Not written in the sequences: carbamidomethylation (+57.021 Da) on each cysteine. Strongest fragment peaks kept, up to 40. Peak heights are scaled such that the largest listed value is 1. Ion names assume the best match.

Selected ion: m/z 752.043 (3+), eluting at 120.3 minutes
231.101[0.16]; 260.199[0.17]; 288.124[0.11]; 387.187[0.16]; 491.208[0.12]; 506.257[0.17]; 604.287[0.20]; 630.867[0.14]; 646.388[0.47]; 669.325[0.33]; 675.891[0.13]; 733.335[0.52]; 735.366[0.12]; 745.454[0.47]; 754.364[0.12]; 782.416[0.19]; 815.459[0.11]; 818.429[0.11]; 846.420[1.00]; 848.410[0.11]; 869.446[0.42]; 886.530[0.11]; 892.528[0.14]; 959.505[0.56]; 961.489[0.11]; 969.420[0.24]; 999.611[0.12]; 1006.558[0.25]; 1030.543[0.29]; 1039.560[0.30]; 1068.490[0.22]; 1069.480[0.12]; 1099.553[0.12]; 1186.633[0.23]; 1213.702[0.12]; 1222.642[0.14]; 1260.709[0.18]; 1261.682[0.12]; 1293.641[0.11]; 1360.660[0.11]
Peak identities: 506.26 y4, 669.33 y5 +Y, 782.42 y6 +L, 869.45 y7 +S, 1039.56 y9 +GL, 1186.63 y10 +F, 969.42 b9, 1068.49 b10 +V
Candidates, best first:
- NPDPNTCLGVFGLSLYTTER (0.90)
Chemical formula: C98H152N26O33S; Theoretical neutral mass: 2253.0736 Da; Cleavages seen: 7 of 19; Source protein: Transformer-2 protein homolog alpha (TRA2A, Q13595); Location: 114-133; Precursor neutral mass: 2253.107 Da; Specificity: one end was not made by the enzyme; Order taken from the database: N1-G9, G12-L13, T17-R20

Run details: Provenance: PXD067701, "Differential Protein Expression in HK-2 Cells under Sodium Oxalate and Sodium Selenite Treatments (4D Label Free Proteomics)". The sample analysed here came from Homo sapiens. Experimental condition: strain: HK-2; material: cells. Digested with trypsin. Spectra were acquired by HCD fragmentation; the instrument was Q Exactive.